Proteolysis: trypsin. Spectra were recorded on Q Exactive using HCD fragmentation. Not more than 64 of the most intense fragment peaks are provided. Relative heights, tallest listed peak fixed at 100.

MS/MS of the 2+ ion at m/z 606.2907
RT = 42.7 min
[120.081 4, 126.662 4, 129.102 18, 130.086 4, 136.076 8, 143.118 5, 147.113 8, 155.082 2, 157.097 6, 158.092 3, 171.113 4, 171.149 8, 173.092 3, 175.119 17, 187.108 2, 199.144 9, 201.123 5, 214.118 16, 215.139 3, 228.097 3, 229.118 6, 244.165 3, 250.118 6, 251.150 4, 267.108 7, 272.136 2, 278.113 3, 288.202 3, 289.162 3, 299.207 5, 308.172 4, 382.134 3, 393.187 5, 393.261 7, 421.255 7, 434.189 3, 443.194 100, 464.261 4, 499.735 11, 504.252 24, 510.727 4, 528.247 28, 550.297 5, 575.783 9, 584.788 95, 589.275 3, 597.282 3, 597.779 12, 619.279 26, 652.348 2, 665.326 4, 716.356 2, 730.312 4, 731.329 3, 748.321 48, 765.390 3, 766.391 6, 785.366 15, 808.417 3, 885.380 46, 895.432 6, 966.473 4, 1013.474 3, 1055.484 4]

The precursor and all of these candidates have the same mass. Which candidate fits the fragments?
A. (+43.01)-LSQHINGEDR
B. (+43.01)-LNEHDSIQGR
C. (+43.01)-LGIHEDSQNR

C.

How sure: probable
Fragment assignments: 443.194 [y7++], 748.321 [y6+], 885.380 [y7+], 528.247 [y9++], 619.279 [y5+], 504.252 [y4+], 129.102 [a1+], 175.119 [y1+], 214.118 [b2+], 597.779 [p-NH3++], 499.735 [y8++], 267.108 [internal HE], 157.097 [b1+], 143.118 [internal GI-CO], 299.207 [a3+], 730.312 [y6-H2O+], 464.261 [b4+], 171.113 [internal GI], 308.172 [internal GIH], 510.727 [b9-NH3++], 1055.484 [y9+], 251.150 [internal IH], 382.134 [internal HED], 289.162 [y2+], 434.189 [y7-H2O++], 597.282 [p-H2O++], 158.092 [y1-NH3+], 272.136 [y2-NH3+]